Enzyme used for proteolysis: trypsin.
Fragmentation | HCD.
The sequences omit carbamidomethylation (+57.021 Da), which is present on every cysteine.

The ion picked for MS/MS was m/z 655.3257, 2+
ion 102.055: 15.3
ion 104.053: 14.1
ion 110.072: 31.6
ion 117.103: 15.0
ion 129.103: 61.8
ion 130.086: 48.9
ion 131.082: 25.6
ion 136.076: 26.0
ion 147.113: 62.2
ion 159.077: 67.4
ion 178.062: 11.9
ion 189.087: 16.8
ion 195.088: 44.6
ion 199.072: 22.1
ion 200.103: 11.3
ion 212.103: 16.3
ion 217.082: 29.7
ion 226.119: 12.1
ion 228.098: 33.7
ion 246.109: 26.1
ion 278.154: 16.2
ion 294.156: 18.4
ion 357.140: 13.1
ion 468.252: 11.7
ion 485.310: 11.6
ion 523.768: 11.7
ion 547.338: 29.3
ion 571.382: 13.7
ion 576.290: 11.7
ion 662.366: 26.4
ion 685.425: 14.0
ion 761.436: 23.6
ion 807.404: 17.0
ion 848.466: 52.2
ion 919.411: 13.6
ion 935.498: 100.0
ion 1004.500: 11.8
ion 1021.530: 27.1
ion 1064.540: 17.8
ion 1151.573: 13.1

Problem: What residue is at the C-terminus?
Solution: Lysine [K].

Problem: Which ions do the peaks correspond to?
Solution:
102.055	imm E
104.053	imm M
129.103	y1-H2O
130.086	y1-NH3
131.082	a2
147.113	y1
159.077	b2
189.087	internal SE-CO
199.072	internal SE-H2O
217.082	internal SE
228.098	b3-H2O
246.109	b3
278.154	y2
357.140	b4-H2O
468.252	y8^2
523.768	y9-H2O^2
547.338	y4
576.290	y10^2
662.366	y5
761.436	y6
848.466	y7
919.411	b9
935.498	y8
1064.540	y9
1151.573	y10

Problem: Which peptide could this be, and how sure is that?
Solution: TGSESSVDRLMK (99%)

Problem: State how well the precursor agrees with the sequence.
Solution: The theoretical m/z is 655.3245, which gives an error of +1.9 ppm.

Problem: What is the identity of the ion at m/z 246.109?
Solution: That peak, m/z 246.109, is b3: the first 3 residues (TGS), charge 1+.

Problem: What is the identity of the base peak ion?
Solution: That peak, m/z 935.498, is y8: the last 8 residues (SSVDRLMK), charge 1+.

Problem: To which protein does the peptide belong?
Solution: Coatomer subunit gamma-2 (Copg2, Q9QXK3), residues 351 to 362.